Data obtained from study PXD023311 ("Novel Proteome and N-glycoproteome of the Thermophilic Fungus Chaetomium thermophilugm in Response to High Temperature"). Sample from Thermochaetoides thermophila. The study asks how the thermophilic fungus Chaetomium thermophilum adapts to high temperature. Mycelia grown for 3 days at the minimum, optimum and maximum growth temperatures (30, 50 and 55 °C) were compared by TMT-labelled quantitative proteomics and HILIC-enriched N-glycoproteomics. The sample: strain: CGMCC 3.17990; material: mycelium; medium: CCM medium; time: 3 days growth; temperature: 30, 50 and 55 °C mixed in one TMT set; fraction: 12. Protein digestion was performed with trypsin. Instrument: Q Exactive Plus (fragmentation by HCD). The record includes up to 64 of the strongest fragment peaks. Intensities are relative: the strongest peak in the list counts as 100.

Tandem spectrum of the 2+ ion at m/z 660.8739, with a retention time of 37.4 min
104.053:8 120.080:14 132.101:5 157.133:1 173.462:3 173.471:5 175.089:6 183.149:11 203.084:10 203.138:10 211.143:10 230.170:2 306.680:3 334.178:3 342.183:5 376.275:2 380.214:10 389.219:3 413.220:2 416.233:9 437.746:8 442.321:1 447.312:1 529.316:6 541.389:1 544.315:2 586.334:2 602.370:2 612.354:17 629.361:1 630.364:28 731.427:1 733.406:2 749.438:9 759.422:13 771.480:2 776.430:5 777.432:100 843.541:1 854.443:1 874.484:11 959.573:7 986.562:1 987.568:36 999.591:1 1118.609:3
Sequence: [TMT6plex]-ADITFPIMAL
Certainty: 0.99
Could also be: nothing close
PTMs: a TMT 6/10/11-plex tag on the N-terminus | Chemical formula: C59[13C]4H102N11[15N]O16S | Calculated mass: 1319.7362 Da | Share of listed intensity explained: 85% | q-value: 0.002 | Species: Chaetomium thermophilum | Precursor neutral mass: 1319.733 Da | Residues whose order the peaks leave open: A1-D2
Peak labels:
m/z 104.05: Imm-M
m/z 120.08: Imm-F
m/z 132.10: y1
m/z 175.09: MA-CO internal
m/z 183.15: PI-CO internal
m/z 203.08: MA internal
m/z 203.14: y2
m/z 211.14: PI internal
m/z 230.17: tag ion
m/z 334.18: y3
m/z 342.18: PIM internal
m/z 413.22: PIMA internal
m/z 416.23: b2
m/z 529.32: b3
m/z 544.32: y5
m/z 602.37: a4
m/z 612.35: b4-H2O
m/z 630.36: b4
m/z 749.44: a5
m/z 759.42: b5-H2O
m/z 777.43: b5
m/z 874.48: b6
m/z 959.57: a7
m/z 987.57: b7
m/z 1118.61: b8